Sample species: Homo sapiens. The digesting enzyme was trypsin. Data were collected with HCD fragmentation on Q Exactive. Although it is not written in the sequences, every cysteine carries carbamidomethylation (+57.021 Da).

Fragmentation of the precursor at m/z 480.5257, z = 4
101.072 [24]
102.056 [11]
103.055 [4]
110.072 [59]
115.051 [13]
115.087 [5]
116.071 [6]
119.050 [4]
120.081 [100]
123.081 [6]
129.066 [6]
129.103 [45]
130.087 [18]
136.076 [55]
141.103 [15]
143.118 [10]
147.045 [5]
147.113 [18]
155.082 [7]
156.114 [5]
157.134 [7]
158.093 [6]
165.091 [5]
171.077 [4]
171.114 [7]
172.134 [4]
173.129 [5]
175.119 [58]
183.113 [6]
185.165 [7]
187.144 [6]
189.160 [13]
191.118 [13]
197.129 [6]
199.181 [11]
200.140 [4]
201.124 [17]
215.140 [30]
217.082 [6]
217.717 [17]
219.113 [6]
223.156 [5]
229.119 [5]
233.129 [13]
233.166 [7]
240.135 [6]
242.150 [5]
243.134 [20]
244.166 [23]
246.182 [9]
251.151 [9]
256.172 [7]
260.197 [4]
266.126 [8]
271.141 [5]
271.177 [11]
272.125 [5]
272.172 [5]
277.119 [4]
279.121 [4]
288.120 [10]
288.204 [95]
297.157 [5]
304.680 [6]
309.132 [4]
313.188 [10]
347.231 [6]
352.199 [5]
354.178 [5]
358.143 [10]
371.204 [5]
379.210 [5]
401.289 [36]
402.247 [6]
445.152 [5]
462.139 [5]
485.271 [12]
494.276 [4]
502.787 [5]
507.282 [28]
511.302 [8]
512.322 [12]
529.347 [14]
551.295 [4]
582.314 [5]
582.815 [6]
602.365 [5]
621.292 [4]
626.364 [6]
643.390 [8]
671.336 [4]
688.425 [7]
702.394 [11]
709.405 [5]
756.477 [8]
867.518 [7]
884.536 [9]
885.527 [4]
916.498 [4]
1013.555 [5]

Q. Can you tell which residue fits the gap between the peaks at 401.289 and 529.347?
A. A difference of 128.058 is observed; it matches glutamine (Q), residue mass 128.059.

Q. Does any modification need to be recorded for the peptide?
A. Yes (a diglycine remnant of ubiquitin on K3).

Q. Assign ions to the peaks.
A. imm Q = 101.072 | imm E = 102.056 | imm H = 110.072 | y1-NH3 = 158.093 | y1 = 175.119 | a2 = 215.140 | b2 = 243.134 | y2-NH3 = 271.177 | y2 = 288.204 | internal-TLH = 352.199 | internal-LHQ = 379.210 | y3 = 401.289 | b3 = 485.271 | y8-NH3++ = 502.787 | y8++ = 511.302 | y4-NH3 = 512.322 | y4 = 529.347 | b9++ = 582.314 | b9++ isotope = 582.815 | y5-NH3 = 626.364 | y5 = 643.390 | y12-NH3++ = 709.405 | y6 = 756.477 | y7 = 884.536

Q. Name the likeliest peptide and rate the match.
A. IEK[+114.0429]QATLHQLNQILR
Match confidence: very strong
Alternatives: n/a

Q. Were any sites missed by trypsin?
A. No, none.